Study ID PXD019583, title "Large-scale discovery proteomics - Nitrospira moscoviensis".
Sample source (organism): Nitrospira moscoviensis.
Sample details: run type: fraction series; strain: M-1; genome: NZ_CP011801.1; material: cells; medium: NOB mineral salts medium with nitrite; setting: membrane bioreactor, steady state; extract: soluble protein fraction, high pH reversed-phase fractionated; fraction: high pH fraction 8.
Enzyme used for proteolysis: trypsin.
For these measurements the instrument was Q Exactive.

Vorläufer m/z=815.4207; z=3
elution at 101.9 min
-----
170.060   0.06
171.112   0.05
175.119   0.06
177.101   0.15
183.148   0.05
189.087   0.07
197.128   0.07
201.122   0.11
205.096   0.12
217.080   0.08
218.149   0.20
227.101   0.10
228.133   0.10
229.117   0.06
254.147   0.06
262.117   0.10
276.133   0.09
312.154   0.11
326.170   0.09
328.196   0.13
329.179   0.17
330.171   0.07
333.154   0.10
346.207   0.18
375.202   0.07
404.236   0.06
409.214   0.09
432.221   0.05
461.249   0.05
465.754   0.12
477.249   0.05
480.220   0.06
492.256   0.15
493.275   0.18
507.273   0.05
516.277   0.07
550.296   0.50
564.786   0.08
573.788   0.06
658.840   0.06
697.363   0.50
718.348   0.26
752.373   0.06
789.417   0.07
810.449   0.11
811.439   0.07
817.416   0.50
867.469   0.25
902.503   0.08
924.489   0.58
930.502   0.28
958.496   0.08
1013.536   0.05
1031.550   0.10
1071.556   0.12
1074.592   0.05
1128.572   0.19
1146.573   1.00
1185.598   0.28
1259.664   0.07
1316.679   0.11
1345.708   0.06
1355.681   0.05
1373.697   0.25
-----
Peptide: STFRPEVLTDLGGFGGLFGFQAK
Confidence: 0.99
Modified residues: none
Theoretical neutral mass: 2443.2536 Da
Protein match: Phosphoribosylformylglycinamidine cyclo-ligase (purM, A0A0K2G9D1)
Position in protein: 27-49
Precursor neutral mass: 2443.240 Da
Stretches of unproven order: S1-T2, F3-R4, P5-E6, A22-K23
Ion assignments: 171.112 -> internal LG, 177.101 -> internal GF-28, 189.087 -> b2, 201.122 -> y2-17, 205.096 -> internal GF, 217.080 -> internal TD, 218.149 -> y2, 227.101 -> internal PE, 228.133 -> internal LGG, 229.117 -> internal EV, 262.117 -> internal GGF, 276.133 -> internal FQ, 326.170 -> internal PEV, 328.196 -> y3-18, 329.179 -> y3-17, 333.154 -> internal GFQ, 346.207 -> y3, 375.202 -> internal LGGF, 409.214 -> b7^2, 465.754 -> b8^2, 480.220 -> internal FGFQ, 492.256 -> b4, 493.275 -> y4, 507.273 -> b9-18^2, 516.277 -> b9^2, 550.296 -> y5, 573.788 -> b10^2, 658.840 -> b12^2, 697.363 -> y6, 718.348 -> b6, 752.373 -> b14-17^2, 789.417 -> a7, 810.449 -> y7, 817.416 -> b7, 867.469 -> y8, 902.503 -> a8, 924.489 -> y9, 930.502 -> b8, 1013.536 -> b9-18, 1031.550 -> b9, 1071.556 -> y10, 1128.572 -> y11, 1146.573 -> b10, 1185.598 -> y12, 1259.664 -> b11, 1316.679 -> b12, 1345.708 -> a13, 1355.681 -> b13-18, 1373.697 -> b13